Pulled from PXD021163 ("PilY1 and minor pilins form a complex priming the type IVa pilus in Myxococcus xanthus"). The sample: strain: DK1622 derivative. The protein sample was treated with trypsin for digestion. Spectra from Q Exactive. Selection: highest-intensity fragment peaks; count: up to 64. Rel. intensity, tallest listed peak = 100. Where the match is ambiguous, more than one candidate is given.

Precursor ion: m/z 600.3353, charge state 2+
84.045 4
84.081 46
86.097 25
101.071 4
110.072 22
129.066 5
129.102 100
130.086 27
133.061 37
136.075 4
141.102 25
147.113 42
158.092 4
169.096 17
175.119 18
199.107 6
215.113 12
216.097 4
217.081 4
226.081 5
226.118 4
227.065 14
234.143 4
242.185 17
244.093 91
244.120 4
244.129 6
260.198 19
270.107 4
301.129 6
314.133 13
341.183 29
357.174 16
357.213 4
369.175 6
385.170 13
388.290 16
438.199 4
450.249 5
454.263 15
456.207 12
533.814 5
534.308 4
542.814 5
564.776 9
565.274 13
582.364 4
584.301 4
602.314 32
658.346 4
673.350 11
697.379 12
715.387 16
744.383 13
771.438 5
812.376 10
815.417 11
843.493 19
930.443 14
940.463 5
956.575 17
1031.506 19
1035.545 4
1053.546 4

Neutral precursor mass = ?
Take the m/z, subtract 1.00728, multiply what remains by 2, and you get 1198.656 Da.

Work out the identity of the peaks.
y1 +K = 147.113; y2 +I = 260.198; y3 +K = 388.290; y6 +DPD = 715.387; y7 +K = 843.493; y8 +L = 956.575; y9++ +Q = 542.814; b2 +DQ = 244.093; b3 +L = 357.174; b7 = 812.376; b8 +K = 940.463; b9 +I = 1053.546; y1-H2O = 129.102; y1-NH3 = 130.086; y2-H2O = 242.185; y5-H2O = 582.364; y6-H2O = 697.379; y9-H2O++ = 533.814; y9-NH3++ = 534.308; b2-H2O = 226.081; b2-NH3 = 227.065; b9-H2O = 1035.545; a2 = 216.097; internal KDP = 341.183; internal LKD = 357.213; internal LKDP = 454.263; imm(Q-NH3) = 84.045; imm(K-NH3) = 84.081; imm(L/I) = 86.097; imm(Q) = 101.071

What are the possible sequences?
DQLKDPDKIK
Estimated confidence: 99%
Close rivals: none in contention
Apparently also in the isolation window: APTDAAAPEAASK, 2+, precursor 600.30. Ions: b2 = 169.096; y2 = 234.143; b4 = 385.170; b5 = 456.207; y6 = 602.314; y7 = 673.350; y8 = 744.383; y9 = 815.417; y10 = 930.443